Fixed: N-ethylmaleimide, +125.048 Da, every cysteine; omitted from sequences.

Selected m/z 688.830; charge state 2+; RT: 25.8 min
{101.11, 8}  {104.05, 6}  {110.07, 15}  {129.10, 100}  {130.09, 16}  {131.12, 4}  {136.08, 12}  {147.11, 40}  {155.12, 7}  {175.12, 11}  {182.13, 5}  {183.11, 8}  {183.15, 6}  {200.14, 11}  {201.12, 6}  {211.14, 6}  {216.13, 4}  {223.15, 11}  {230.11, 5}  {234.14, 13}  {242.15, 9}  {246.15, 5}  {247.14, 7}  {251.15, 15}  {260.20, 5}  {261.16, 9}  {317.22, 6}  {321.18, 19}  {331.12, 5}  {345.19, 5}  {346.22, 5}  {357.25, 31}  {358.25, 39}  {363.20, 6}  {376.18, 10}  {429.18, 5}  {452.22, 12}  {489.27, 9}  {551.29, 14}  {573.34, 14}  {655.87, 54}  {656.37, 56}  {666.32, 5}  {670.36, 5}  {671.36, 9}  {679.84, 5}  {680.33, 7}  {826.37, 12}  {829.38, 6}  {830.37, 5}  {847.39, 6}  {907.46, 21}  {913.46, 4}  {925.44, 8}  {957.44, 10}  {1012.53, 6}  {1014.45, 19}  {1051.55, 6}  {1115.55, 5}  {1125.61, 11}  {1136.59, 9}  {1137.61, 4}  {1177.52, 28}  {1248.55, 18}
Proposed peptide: KAYGGAYDVMSSK
Chance of being right: 99%
Runners-up: none
Mods: none | Elemental formula: C60H93N15O20S | Matched intensity: 46% | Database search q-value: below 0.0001 | Order not shown by the fragments: G5-A6
Annotated peaks:
147.11: y1
234.14: y2
321.18: y3
452.22: y4
551.29: y5
666.32: y6
829.38: y7
957.44: y9
1014.45: y10
1177.52: y11
1248.55: y12
200.14: b2
363.20: b3
826.37: b8
925.44: b9
129.10: y1-H2O
130.09: y1-NH3
216.13: y2-H2O
182.13: b2-H2O
183.11: b2-NH3
345.19: b3-H2O
101.11: a1
104.05: imm. M
136.08: imm. Y

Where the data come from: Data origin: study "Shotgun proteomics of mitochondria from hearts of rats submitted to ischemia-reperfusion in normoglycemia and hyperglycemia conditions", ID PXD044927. Sample: Rattus norvegicus. Mitochondria isolated from perfused hearts; proteins briefly run into SDS-PAGE, single band excised, trypsin digested; label-free LC-MS/MS on Q Exactive HF. Sample conditions: material: cardiac mitochondria; treatment: ex vivo ischemia-reperfusion; medium: hyperglycemic Krebs-Henseleit buffer. Proteins were cut into peptides with trypsin. Data acquired on Q Exactive HF.